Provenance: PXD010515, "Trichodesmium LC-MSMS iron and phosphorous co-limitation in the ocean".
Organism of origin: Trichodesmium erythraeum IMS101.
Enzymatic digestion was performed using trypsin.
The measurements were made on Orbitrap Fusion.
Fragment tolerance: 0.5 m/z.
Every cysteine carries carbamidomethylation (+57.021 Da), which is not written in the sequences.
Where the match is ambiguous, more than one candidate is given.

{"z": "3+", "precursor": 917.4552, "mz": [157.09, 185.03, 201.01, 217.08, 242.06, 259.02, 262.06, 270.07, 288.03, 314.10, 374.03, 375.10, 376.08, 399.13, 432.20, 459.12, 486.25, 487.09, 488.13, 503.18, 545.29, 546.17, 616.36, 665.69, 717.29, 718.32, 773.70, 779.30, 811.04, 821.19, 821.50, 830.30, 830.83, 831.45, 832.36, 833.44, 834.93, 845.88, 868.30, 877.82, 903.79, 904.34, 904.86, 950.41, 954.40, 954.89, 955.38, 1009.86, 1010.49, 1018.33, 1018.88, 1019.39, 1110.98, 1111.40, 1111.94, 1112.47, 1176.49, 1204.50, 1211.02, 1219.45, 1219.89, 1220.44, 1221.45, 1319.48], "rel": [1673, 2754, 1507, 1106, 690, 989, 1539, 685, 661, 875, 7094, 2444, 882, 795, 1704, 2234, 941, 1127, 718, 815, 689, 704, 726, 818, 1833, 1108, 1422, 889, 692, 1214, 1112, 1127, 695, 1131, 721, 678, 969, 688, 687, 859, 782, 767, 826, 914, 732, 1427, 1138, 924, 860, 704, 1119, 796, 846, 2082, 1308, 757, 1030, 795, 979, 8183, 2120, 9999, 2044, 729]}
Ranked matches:
1) IAESEGQQTFNILDRTDDTLQLDK [0.99]
Modified residues: none
Elemental formula: C116H188N32O45
Precursor mass error: +1.1 ppm
Explained intensity: 35%
Bonds covered: 13 of 23
Source protein: Carbohydrate-selective porin OprB (Tery_1234, Q116J0)
Fragment ions:
- y2 +DK, 262.06
- y4 +QL, 503.18
- y5 +L, 616.36
- y6 +T, 717.29
- y10, 1204.50
- y11 +D, 1319.48
- y14^2 +NIL, 830.30
- y15^2 +F, 903.79
- y16^2 +T, 954.89
- y17^2 +Q, 1018.88
- y19^2 +GQ, 1111.40
- y21^2 +SE, 1219.45
- b2 +IA, 185.03
- b3 +E, 314.10
- b10^2, 546.17
- y4-NH3, 486.25
- y14-H2O^2, 821.50
- a2, 157.09
- b14^2 or y13^2, 773.70
- y6 13C, 718.32